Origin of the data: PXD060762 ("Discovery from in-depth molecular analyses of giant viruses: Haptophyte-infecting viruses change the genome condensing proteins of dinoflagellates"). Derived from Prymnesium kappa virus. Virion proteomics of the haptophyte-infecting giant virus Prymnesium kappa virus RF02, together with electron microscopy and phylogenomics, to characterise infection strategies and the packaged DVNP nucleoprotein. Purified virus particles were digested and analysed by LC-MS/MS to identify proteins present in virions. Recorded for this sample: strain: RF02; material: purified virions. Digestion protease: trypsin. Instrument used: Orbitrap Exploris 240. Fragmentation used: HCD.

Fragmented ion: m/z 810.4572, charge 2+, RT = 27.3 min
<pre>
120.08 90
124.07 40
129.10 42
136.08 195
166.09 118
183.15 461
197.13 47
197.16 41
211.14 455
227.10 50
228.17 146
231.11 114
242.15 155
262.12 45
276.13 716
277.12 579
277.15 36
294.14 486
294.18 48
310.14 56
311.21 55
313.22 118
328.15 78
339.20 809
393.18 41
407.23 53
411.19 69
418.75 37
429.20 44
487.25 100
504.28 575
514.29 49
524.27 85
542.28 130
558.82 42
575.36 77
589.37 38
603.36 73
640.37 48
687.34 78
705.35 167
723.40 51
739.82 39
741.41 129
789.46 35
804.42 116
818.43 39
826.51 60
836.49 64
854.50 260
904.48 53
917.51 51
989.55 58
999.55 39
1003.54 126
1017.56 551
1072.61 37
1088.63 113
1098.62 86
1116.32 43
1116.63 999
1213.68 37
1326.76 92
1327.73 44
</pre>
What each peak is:
- y1 +F, 166.09
- y2 +Q, 294.14
- y3 +L, 407.23
- y4 +P, 504.28
- y5 +V, 603.36
- b3 +KAL, 313.22
- b6 +PET, 640.37
- b7 +T, 741.41
- b8 +L, 854.50
- b9 +Y, 1017.56
- b10 +V, 1116.63
- b10^2, 558.82
- b11 +P, 1213.68
- b12 +L, 1326.76
- y2-H2O, 276.13
- y2-NH3, 277.12
- y4-NH3, 487.25
- b7-H2O, 723.40
- b8-H2O, 836.49
- b8-H2O^2, 418.75
- b9-H2O, 999.55
- b10-H2O, 1098.62
- a10, 1088.63
- int. LP-CO, 183.15
- int. VP, 197.13
- int. LP, 211.14
- int. PE, 227.10
- int. LQ, 242.15
- int. LY, 277.15
- int. PET-H2O, 310.14
- int. PET, 328.15
- int. PLQ, 339.20
- int. PETT, 429.20
- int. PETTL, 542.28
- int. PETTLY, 705.35
- F immonium, 120.08
- Y immonium, 136.08
Best hit: KALPETTLYVPLQF
Match confidence: 0.99
Close rivals: none
Monoisotopic mass: 1618.8970 Da; Mass error: +1.7 ppm; Share of listed intensity explained: 83%; Bonds covered: 9 of 13; Precursor neutral mass: 1618.900 Da; Residues the ladder does not order: K1-L3, P4-T6